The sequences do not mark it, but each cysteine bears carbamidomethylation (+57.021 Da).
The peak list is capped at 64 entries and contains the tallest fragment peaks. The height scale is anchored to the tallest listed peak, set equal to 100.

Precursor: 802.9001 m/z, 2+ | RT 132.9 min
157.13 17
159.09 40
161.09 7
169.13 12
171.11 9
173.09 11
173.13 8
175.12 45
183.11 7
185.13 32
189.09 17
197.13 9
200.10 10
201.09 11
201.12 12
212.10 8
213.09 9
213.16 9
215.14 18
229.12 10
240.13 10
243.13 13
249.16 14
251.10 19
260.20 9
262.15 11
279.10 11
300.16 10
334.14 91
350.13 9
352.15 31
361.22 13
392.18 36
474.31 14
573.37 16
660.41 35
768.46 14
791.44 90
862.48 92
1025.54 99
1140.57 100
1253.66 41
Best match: TSYLDYAMSVIVSR, 0.99
Modifications: none; Calculated monoisotopic mass: 1603.7916 Da; Share of listed intensity explained: 75%; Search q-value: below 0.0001; Observed mass: 1603.786 Da; Order taken from the database: T1-S2
Assignments: 161.09 [a2] | 175.12 [y1] | 189.09 [b2] | 201.12 [int. LD-CO] | 213.16 [int. VI] | 229.12 [int. LD] | 251.10 [int. SY] | 262.15 [y2] | 279.10 [int. DY] | 334.14 [b3-H2O] | 350.13 [int. DYA] | 352.15 [b3] | 361.22 [y3] | 392.18 [int. YLD] | 474.31 [y4] | 573.37 [y5] | 660.41 [y6] | 791.44 [y7] | 862.48 [y8] | 1025.54 [y9] | 1140.57 [y10] | 1253.66 [y11]

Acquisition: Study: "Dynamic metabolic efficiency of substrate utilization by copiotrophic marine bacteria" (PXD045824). The study's record names Alteromonas macleodii and Ruegeria pomeroyi DSS-3. Sample conditions: strain: DSS-3; material: cells; medium: acetate. Enzyme used for proteolysis: trypsin. Instrument: Orbitrap Fusion.